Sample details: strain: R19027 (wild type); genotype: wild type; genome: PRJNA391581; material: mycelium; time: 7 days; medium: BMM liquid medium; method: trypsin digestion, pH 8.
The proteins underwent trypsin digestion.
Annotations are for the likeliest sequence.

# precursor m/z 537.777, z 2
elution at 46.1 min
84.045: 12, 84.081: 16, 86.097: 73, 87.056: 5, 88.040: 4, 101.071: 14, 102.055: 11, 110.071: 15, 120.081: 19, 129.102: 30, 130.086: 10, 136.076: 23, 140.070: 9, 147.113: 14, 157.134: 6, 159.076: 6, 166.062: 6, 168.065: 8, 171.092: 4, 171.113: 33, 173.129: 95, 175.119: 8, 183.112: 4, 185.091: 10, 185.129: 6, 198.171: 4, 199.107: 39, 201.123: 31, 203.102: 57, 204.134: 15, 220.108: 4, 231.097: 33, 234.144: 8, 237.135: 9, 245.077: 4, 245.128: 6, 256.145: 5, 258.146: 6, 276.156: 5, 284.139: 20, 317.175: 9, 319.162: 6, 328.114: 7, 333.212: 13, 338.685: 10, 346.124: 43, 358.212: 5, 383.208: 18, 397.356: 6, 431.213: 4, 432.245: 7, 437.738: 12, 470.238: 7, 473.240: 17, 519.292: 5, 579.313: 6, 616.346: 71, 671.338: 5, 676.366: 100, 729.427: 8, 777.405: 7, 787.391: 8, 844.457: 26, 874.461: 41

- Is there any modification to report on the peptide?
  Modifications to report: none.

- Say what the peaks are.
  147.11 [y1 +K] | 234.14 [y2 +S] | 333.21 [y3 +V] | 519.29 [y4 +W] | 616.35 [y5 +P] | 729.43 [y6 +I] | 844.46 [y7 +D] | 231.10 [b2 +TE] | 346.12 [b3 +D] | 129.10 [y1-H2O] | 130.09 [y1-NH3] | 328.11 [b3-H2O] | 203.10 [a2] | 383.21 [int PWV] | 470.24 [int PWVS] | 84.05 [E-H2O immonium] | 84.08 [K-NH3 immonium] | 86.10 [L/I immonium] | 88.04 [D immonium] | 102.06 [E immonium]

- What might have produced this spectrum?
  #1 TEDIPWVSK (prob. 99%)